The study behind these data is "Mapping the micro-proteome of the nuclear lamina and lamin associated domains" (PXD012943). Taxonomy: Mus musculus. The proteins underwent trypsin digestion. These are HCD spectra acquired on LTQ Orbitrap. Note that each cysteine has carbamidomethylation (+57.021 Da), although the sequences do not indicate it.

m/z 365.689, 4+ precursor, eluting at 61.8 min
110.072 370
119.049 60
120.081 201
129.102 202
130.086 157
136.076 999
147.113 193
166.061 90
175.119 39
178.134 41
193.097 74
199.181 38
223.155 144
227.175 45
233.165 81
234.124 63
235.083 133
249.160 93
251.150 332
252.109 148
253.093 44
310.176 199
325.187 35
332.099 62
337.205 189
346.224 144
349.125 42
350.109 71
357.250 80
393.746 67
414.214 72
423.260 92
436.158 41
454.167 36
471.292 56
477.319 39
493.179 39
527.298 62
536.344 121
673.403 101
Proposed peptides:
  NHDSGYLHLLYK | almost certain, 99%
Elemental formula: C67H98N18O19
Calculated mass: 1458.7256 Da
Explained intensity: 78%
Bond coverage: 8 of 11
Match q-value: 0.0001
From protein: Nuclear pore complex protein Nup214 (Nup214, Q80U93)
Neutral mass: 1458.727 Da
Order not shown by the fragments: N1-H2, D3-S4, G5-Y6
Fragment annotation: 147.113 [y1 +K], 310.176 [y2 +Y], 423.260 [y3 +L], 536.344 [y4 +L], 673.403 [y5 +H], 337.205 [y5^2], 393.746 [y6^2 +L], 252.109 [b2 +NH], 454.167 [b4 +DS], 129.102 [y1-H2O], 130.086 [y1-NH3], 235.083 [b2-NH3], 349.125 [b3-H2O], 350.109 [b3-NH3], 436.158 [b4-H2O], 493.179 [b5-H2O], 199.181 [internal-LL-CO], 223.155 [internal-LH-CO], 227.175 [internal-LL], 251.150 [internal-LH], 253.093 [internal-HD], 414.214 [internal-YLH], 477.319 [internal-LHLL], 527.298 [internal-YLHL], 110.072 [imm. H], 136.076 [imm. Y]